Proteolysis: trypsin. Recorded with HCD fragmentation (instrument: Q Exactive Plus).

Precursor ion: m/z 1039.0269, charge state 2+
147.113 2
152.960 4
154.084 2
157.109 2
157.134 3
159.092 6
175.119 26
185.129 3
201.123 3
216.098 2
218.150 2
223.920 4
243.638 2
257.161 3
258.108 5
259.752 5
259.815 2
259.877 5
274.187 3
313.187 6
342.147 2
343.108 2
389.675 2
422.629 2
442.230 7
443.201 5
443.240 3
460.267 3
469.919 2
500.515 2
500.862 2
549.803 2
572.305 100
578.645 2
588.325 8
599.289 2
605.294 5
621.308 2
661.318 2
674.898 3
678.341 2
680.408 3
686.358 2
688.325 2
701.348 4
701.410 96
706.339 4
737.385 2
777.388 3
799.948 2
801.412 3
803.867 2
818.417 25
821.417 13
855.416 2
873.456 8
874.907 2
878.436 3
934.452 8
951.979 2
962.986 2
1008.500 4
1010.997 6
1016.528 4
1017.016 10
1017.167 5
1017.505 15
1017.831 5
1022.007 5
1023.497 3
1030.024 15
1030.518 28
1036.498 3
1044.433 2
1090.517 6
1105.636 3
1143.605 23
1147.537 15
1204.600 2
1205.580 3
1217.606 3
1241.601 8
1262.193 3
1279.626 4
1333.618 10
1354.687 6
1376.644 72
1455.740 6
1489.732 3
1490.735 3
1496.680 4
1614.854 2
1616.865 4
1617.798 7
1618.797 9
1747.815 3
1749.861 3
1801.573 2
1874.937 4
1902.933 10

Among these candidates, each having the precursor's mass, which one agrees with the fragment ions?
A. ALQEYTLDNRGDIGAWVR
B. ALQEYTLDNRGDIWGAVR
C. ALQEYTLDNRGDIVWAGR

A, which is ALQEYTLDNRGDIGAWVR.

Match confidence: high, 99%
Peak annotations: 572.305: y10++ | 701.410: y6 | 1376.644: b12 | 1030.518: prec-NH3++ | 175.119: y1 | 818.417: y14++ | 1143.605: y10 | 1030.024: prec-H2O++ | 1902.933: b17 | 1618.797: y14-NH3 | 1241.601: y11-NH3 | 934.452: b8 | 873.456: y8 | 588.325: y5 | 1617.798: b15 | 442.230: b4 | 313.187: b3 | 159.092: imm. W | 1455.740: y13-NH3 | 1354.687: y12-NH3 | 258.108: internal QE | 605.294: b5 | 443.201: internal DNRG | 706.339: b6 | 1874.937: a17 | 157.134: a2 | 801.412: b7-H2O | 257.161: y2-NH3 | 443.240: y3-NH3 | 185.129: b2 | 274.187: y2 | 460.267: y3 | 1490.735: b13 isotope | 1489.732: b13 | 1204.600: b10 | 951.979: b17++ | 688.325: b6-H2O | 157.109: y1-H2O | 686.358: y12++ | 621.308: y11-NH3++